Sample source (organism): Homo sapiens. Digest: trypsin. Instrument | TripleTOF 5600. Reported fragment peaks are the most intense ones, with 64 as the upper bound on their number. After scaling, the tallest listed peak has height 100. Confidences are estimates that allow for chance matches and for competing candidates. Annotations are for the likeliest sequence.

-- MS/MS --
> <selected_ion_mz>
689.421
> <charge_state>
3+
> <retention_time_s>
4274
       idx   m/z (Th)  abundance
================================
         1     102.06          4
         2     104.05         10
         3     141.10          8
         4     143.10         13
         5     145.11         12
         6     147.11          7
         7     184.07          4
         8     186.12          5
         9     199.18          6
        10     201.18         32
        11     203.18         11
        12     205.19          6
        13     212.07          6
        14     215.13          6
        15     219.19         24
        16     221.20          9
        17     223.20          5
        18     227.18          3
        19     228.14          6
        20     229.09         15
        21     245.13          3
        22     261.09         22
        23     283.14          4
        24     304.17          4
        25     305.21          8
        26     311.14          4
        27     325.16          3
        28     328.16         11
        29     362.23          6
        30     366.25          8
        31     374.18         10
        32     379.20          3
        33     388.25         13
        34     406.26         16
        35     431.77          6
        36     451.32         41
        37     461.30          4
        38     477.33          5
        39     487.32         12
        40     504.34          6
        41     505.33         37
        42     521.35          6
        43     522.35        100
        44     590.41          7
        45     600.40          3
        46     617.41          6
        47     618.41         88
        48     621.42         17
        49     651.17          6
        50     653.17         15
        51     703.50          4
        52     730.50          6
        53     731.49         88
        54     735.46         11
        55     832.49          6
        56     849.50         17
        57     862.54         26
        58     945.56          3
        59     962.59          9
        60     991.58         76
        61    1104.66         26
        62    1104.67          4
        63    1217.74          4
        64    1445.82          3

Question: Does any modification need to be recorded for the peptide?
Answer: Yes. Modification list: an iTRAQ 8-plex tag on the N-terminus and an iTRAQ 8-plex tag on K13.

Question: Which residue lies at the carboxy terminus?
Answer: K (lysine).

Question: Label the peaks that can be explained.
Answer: immonium E (102.06) | immonium M (104.05) | internal LI-CO (199.18) | internal LI (227.18) | internal IN (228.14) | internal NN (229.09) | internal IM (245.13) | internal ME (261.09) | intact tag (305.21) | internal NNV (328.16) | internal IME (374.18) | b1 (406.26) | y1 (451.32) | a2 (477.33) | b2-H2O (487.32) | b2 (505.33) | y2 (522.35) | a3 (590.41) | b3-H2O (600.40) | b3 (618.41) | y3 (621.42) | a4 (703.50) | b4 (731.49) | y4 (735.46) | y5-NH3 (832.49) | y5 (849.50) | b5 (862.54) | y6-NH3 (945.56) | y6 (962.59) | b6 (991.58) | b7 (1104.66) | b8 (1217.74) | b10 (1445.82)

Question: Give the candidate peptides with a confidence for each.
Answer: (itraq8)-TVLIMELINNVAK(itraq8) (confidence 99%)

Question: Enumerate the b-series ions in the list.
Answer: b1, b2, b3, b4, b5, b6, b7, b8 and b10.

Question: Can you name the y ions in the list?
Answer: y1, y2, y3, y4, y5 and y6.